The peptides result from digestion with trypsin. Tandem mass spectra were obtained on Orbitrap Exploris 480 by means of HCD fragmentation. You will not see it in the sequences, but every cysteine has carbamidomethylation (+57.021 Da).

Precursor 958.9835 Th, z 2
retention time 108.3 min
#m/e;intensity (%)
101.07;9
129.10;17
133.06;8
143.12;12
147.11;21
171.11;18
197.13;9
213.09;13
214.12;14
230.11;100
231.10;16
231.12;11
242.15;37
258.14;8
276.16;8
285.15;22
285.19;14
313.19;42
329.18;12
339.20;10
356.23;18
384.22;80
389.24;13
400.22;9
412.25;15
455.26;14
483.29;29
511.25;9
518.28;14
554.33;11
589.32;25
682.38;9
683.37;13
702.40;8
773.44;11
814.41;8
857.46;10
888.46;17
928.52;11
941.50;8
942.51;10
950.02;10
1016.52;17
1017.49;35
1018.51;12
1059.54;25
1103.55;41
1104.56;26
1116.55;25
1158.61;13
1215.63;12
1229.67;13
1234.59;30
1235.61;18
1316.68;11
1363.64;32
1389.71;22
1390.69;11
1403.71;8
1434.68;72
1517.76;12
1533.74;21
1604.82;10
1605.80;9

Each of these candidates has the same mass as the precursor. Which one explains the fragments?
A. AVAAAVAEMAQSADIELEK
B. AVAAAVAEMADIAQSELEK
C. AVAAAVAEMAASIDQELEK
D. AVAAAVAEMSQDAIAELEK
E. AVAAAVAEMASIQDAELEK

D: AVAAAVAEMSQDAIAELEK. Matched b and y fragment ions: 17 for A, 17 for B, 17 for C, 22 for D and 18 for E.

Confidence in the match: high, 99%
Fragment assignments:
- 101.07: imm(Q)
- 129.10: y1-18
- 143.12: a2
- 147.11: y1
- 171.11: b2
- 214.12: int. AAA
- 242.15: b3
- 258.14: y2-18
- 276.16: y2
- 285.19: a4
- 313.19: b4
- 356.23: a5
- 384.22: b5
- 389.24: y3
- 483.29: b6
- 518.28: y4
- 554.33: b7
- 589.32: y5
- 683.37: b8
- 702.40: y6
- 773.44: y7
- 814.41: b9
- 888.46: y8
- 1016.52: y9
- 1103.55: y10
- 1234.59: y11
- 1363.64: y12
- 1434.68: y13
- 1533.74: y14